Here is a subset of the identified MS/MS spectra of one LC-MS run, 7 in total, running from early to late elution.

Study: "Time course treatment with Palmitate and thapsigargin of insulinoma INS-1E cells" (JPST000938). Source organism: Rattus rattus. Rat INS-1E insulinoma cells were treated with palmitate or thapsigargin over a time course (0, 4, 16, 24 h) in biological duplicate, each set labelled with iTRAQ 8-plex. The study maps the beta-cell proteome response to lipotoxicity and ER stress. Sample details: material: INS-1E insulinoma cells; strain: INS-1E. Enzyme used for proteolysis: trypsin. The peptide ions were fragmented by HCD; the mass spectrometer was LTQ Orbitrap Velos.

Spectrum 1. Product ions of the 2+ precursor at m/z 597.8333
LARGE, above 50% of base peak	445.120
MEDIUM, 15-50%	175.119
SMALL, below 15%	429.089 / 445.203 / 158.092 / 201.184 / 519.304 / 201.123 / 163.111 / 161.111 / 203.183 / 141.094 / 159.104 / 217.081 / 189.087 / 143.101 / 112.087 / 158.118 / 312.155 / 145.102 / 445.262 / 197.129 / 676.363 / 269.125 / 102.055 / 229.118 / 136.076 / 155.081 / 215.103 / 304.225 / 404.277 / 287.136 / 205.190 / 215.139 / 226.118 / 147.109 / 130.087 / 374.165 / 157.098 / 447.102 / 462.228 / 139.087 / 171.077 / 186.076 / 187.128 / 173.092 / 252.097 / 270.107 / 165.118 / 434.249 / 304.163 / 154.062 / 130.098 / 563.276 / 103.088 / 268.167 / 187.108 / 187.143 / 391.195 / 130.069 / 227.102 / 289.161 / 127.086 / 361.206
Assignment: [iTRAQ8plex]-VDLTASER (prob. 99%)
Fragment ions: immonium E at 102.055, immonium R-17 at 112.087, y1-17 at 158.092, y1 at 175.119, y2-17 at 287.136, y2 at 304.163, y3-17 at 374.165, y3 at 391.195, b1 at 404.277, y4-17 at 445.203, y4 at 462.228, b2 at 519.304, y5 at 563.276, y6 at 676.363

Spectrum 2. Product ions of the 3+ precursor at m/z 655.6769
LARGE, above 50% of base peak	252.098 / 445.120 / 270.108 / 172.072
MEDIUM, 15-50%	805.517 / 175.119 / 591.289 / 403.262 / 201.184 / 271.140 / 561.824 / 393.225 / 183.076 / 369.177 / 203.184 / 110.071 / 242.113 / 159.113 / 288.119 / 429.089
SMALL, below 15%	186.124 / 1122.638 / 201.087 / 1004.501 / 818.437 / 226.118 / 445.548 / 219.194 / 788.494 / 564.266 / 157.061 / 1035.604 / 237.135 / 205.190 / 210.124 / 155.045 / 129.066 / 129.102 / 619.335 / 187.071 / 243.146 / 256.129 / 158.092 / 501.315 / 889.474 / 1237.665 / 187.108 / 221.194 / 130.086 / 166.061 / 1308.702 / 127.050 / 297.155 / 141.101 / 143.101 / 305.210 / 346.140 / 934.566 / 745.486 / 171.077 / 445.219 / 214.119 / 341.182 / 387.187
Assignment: [Acetyl]-ASSVGNVADSTEPTK[iTRAQ8plex]R (prob. 99%)
Fragment ions: y1-17 at 158.092, y1 at 175.119, b2-18 at 183.076, b2 at 201.087, b3-18 at 270.108, internal VGN at 271.140, b3 at 288.119, intact tag at 305.210, b4-18 at 369.177, b4 at 387.187, y4^2 at 403.262, y7^2 at 561.824, y8^2 at 619.335, y4-17 at 788.494, y4 at 805.517, y5 at 934.566, y6 at 1035.604, y7 at 1122.638, y8 at 1237.665, y9 at 1308.702

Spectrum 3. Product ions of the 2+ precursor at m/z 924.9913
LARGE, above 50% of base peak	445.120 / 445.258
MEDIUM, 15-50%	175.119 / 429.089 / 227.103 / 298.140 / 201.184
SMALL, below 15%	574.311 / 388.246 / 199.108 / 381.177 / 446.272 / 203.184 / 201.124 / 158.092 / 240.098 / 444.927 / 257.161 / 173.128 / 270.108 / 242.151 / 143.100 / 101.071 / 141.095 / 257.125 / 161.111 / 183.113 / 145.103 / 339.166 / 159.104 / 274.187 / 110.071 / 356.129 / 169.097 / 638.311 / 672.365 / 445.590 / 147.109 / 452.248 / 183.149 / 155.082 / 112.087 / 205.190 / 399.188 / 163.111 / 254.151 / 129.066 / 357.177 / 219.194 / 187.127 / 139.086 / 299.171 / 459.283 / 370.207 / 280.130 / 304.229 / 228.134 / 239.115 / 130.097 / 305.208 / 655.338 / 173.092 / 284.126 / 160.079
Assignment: [iTRAQ8plex]-M[Oxidation]ADLQQVAPEATVR (prob. 90%)
Fragment ions: immonium Q at 101.071, immonium R-17 at 112.087, y1-17 at 158.092, y1 at 175.119, y2-17 at 257.161, y2 at 274.187, intact tag at 305.208, y4 at 446.272, b1 at 452.248, b2-64 at 459.283, b3-64 at 574.311, b3 at 638.311, y6-17 at 655.338, y6 at 672.365

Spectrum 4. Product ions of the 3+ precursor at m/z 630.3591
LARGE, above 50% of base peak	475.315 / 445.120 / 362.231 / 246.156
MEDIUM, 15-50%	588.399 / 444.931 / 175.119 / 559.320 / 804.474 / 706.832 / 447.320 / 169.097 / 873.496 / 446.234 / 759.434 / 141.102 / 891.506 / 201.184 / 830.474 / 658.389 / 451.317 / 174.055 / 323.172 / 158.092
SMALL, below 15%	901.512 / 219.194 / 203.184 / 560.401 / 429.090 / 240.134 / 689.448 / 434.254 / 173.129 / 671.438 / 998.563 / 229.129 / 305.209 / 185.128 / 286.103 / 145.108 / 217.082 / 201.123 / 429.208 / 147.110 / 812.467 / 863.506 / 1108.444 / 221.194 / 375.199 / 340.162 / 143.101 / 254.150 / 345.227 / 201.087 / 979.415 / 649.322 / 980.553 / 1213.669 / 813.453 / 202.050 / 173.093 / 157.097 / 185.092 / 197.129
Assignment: [iTRAQ8plex]-GLLTDSPAATVLAEAR (prob. 99%)
Fragment ions: internal PA-28 at 141.102, internal SP-28 at 157.097, y1-17 at 158.092, internal PA at 169.097, internal AT at 173.093, internal TV-28 at 173.129, y1 at 175.119, internal SP at 185.092, internal LA at 185.128, internal AE at 201.087, internal TV at 201.123, internal TD at 217.082, y2-17 at 229.129, internal PAA at 240.134, y2 at 246.156, intact tag at 305.209, b1 at 362.231, y3 at 375.199, y4-17 at 429.208, y4 at 446.234, a2 at 447.320, b2 at 475.315, y5 at 559.320, a3 at 560.401, b3 at 588.399, y6 at 658.389, b4-18 at 671.438, b4 at 689.448, y7 at 759.434, b5 at 804.474, y8-18 at 812.467, y8-17 at 813.453, y8 at 830.474, a6 at 863.506, b6-18 at 873.496, b6 at 891.506, y9 at 901.512, y10-18 at 980.553, y10 at 998.563, b10-18 at 1213.669

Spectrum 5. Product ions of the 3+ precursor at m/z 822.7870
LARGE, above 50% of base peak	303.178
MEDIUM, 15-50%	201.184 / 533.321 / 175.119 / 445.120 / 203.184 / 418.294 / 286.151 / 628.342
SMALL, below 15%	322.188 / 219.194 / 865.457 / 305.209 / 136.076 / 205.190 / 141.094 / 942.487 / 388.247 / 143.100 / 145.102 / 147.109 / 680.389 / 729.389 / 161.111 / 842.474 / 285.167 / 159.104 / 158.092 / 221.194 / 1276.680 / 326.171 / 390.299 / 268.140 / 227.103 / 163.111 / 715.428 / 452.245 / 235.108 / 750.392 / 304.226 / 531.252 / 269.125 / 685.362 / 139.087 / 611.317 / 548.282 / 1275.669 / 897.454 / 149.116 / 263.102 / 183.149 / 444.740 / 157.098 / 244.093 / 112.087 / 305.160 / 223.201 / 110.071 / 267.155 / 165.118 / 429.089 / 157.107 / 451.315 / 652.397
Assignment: [iTRAQ8plex]-IDFFDYSK[iTRAQ8plex]LTPLDQR (prob. 99%)
Fragment ions: immonium R-17 at 112.087, immonium Y at 136.076, y1-18 at 157.107, y1-17 at 158.092, y1 at 175.119, internal DF-28 at 235.108, internal DQ at 244.093, internal DF at 263.102, y2-18 at 285.167, y2-17 at 286.151, y2 at 303.178, intact tag at 305.209, internal PLD at 326.171, a1 at 390.299, b1 at 418.294, b2 at 533.321, y5-17 at 611.317, y5 at 628.342, a3 at 652.397, b3 at 680.389, y6 at 729.389, y7 at 842.474, b5 at 942.487

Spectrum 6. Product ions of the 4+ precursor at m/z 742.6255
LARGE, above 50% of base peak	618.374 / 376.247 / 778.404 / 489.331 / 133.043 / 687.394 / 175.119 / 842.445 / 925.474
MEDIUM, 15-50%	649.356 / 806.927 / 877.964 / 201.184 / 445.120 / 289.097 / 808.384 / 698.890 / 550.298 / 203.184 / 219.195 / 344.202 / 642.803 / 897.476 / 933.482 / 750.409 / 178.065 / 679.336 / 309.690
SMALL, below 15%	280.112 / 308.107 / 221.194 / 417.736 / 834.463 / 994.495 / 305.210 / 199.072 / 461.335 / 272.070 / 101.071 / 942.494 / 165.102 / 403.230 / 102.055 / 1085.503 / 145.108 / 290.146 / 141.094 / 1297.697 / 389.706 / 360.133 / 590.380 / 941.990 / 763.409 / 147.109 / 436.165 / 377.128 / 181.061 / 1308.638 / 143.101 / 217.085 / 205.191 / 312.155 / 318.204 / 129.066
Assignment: [iTRAQ8plex]-ALEC[Carbamidomethyl]FC[Carbamidomethyl]QAASEVGK[iTRAQ8plex]EEFLDR (prob. 99%)
Fragment ions: immonium Q at 101.071, immonium E at 102.055, immonium C(cam) at 133.043, y1 at 175.119, internal SE-18 at 199.072, internal SE at 217.085, internal C[Carbamidomethyl]F-28 at 280.112, internal C[Carbamidomethyl]Q at 289.097, y2 at 290.146, intact tag at 305.210, internal C[Carbamidomethyl]F at 308.107, internal C[Carbamidomethyl]QA at 360.133, b1 at 376.247, y3 at 403.230, internal FC[Carbamidomethyl]Q at 436.165, a2 at 461.335, b2 at 489.331, y4 at 550.298, a3 at 590.380, b3 at 618.374, y8^2 at 649.356, y5 at 679.336, y9^2 at 698.890, a4 at 750.409, y10^2 at 763.409, b4 at 778.404, y11^2 at 806.927, y6 at 808.384, y12^2 at 842.445, y13^2 at 877.964, a5 at 897.476, b5 at 925.474, y14-17^2 at 933.482, y14^2 at 941.990, y14^2 13C at 942.494, b6 at 1085.503, y8 at 1297.697

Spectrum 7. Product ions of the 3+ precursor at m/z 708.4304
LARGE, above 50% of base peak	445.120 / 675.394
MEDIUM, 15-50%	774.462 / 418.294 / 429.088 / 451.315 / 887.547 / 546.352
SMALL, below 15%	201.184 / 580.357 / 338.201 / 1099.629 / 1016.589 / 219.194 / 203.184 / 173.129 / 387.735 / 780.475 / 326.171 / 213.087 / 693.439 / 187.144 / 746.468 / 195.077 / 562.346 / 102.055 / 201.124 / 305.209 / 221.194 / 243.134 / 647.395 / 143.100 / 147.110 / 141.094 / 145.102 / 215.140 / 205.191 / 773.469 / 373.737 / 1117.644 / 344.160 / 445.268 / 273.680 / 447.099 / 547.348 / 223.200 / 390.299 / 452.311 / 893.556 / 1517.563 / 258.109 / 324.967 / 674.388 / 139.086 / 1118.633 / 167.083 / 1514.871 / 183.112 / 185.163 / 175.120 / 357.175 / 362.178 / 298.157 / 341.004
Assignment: [iTRAQ8plex]-LQEVIETLLSLEK[iTRAQ8plex] (prob. 99%)
Fragment ions: immonium E at 102.055, internal LS-28 at 173.129, internal LS-18 at 183.112, internal TL-28 at 187.144, internal LS at 201.124, internal TL at 215.140, internal IE at 243.134, internal QE at 258.109, intact tag at 305.209, internal QEV at 357.175, a1 at 390.299, b1 at 418.294, y1 at 451.315, y1 13C at 452.311, b2 at 546.352, b2 13C at 547.348, y2-18 at 562.346, y2 at 580.357, a3 at 647.395, b3 at 675.394, y3 at 693.439, a4 at 746.468, b4 at 774.462, y4 at 780.475, b5 at 887.547, y5 at 893.556, b6 at 1016.589, b7-18 at 1099.629, b7 at 1117.644, b7 13C at 1118.633